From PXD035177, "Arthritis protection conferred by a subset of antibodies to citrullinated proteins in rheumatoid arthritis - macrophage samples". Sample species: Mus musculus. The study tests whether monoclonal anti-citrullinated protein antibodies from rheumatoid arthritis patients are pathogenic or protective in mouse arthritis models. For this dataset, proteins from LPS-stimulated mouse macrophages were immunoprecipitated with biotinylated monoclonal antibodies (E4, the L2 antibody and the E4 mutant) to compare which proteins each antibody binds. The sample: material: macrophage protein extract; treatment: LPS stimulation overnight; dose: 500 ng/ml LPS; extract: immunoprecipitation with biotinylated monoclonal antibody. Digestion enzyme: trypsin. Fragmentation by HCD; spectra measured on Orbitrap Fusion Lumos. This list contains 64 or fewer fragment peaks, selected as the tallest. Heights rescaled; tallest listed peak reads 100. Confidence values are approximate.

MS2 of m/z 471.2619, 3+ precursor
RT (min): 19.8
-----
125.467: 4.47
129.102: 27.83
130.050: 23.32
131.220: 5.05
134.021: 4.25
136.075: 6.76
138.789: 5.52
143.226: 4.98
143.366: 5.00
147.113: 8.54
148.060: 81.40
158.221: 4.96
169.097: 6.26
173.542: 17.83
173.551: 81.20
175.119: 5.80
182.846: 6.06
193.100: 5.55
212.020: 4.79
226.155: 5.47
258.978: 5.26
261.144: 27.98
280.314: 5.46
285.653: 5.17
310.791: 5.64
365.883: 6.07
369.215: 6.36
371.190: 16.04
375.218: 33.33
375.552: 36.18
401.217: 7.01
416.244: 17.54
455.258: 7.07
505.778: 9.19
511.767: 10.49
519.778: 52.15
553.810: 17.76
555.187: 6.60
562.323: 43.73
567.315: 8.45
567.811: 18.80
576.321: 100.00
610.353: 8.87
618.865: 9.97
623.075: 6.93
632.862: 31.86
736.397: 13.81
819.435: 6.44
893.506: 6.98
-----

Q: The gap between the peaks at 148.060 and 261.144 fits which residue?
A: The two peaks differ by 113.084; this matches leucine or isoleucine (L/I), residue mass 113.084.

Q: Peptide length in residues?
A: The peptide is 12 residues long.

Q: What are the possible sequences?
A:
#1 MKRPPKGNEILE | very strong

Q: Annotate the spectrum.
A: y1 148.06; y2 261.14; b3 416.24; b5 610.35; b8(2+) 455.26; b9(2+) 519.78; b10(2+) 576.32; b11(2+) 632.86; y1-H2O 130.05; b10-H2O(2+) 567.32; b10-NH3(2+) 567.81; int. PK 226.16

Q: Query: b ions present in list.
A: b3, b5, b8, b9, b10 and b11.

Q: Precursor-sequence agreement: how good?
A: Since the calculated m/z is 471.2624, the error works out to -1.0 ppm.